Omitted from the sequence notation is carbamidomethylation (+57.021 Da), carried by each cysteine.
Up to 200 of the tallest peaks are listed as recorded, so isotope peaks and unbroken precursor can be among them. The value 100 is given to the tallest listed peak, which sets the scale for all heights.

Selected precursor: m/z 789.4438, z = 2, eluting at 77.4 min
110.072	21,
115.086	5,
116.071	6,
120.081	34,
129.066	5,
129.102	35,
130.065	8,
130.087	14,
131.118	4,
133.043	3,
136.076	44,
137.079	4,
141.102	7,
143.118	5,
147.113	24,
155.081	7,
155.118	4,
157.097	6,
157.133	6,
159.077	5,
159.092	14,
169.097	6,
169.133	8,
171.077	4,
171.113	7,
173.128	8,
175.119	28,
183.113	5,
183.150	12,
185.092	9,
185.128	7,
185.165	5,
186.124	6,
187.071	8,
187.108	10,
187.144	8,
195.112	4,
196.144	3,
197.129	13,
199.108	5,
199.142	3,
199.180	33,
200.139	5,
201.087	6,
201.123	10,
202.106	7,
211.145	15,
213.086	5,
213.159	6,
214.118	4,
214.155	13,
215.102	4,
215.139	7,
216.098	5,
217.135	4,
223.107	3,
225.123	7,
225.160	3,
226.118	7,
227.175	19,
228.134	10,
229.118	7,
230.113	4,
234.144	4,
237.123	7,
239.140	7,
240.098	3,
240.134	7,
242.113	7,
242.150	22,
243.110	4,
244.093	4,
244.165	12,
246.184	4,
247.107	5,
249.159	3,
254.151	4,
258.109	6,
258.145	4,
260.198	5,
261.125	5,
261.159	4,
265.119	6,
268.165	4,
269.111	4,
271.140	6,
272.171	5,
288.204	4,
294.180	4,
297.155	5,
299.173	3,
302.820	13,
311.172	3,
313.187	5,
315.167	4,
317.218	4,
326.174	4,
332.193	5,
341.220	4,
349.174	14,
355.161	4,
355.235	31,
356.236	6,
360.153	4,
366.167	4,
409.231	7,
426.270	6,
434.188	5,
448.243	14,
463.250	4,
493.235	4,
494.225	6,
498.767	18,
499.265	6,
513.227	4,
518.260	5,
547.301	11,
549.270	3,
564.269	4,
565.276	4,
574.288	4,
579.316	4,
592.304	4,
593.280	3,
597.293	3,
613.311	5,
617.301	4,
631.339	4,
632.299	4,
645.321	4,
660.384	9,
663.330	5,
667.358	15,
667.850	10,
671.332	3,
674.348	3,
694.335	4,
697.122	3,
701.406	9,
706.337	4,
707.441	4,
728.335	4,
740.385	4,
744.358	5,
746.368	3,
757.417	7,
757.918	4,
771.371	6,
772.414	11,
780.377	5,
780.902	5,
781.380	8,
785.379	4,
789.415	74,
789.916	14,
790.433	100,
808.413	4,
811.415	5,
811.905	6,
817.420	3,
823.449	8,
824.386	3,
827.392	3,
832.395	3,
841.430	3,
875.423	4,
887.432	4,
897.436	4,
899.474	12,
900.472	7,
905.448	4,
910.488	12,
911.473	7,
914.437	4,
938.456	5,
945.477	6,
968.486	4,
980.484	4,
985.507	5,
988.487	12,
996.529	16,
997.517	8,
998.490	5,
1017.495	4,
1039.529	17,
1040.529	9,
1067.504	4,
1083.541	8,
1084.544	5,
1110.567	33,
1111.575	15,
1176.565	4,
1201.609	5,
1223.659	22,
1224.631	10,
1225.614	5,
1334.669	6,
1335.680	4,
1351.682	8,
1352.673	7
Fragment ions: 147.113 [y1]; 349.174 [y3]; 448.243 [y4]; 547.301 [y5]; 660.384 [y6]; 823.449 [y7]; 910.488 [y8]; 1039.529 [y9]; 1110.567 [y10]; 1223.659 [y11]; 227.175 [b2]; 355.235 [b3]; 129.102 [y1-H2O]; 130.087 [y1-NH3]; 1334.669 [y12-NH3]; 667.358 [y12-H2O++]; 667.850 [y12-NH3++]; 199.180 [a2]; 313.187 [QIA internal]; 426.270 [LQIA internal]; 136.076 [Imm-Y]; 137.079 [Imm-Y iso1]; 356.236 [b3 iso1]; 1040.529 [y9 iso1]; 1111.575 [y10 iso1]; 1335.680 [y12-NH3 iso1]
Possible identities:
- ILQIAESYLVVSDK [high, 99%]
Modifications: none
Formula: C72H120N16O23
Calculated monoisotopic mass: 1576.8712 Da
Precursor mass error: +1.2 ppm
Share of listed intensity explained: 25%
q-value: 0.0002
Source protein: Tubulin-specific chaperone D (Tbcd, Q8BYA0)
Location: 189-202
Taxon: Mus musculus
Neutral mass: 1576.873 Da
Stretches of unproven order: S12-D13

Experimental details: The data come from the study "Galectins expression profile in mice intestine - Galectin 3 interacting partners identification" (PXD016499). Origin (species): Mus musculus. Experimental condition: strain: C57BL/6; material: jejunum enterocytes. Proteolysis was carried out with trypsin. Precursor fragmentation: HCD.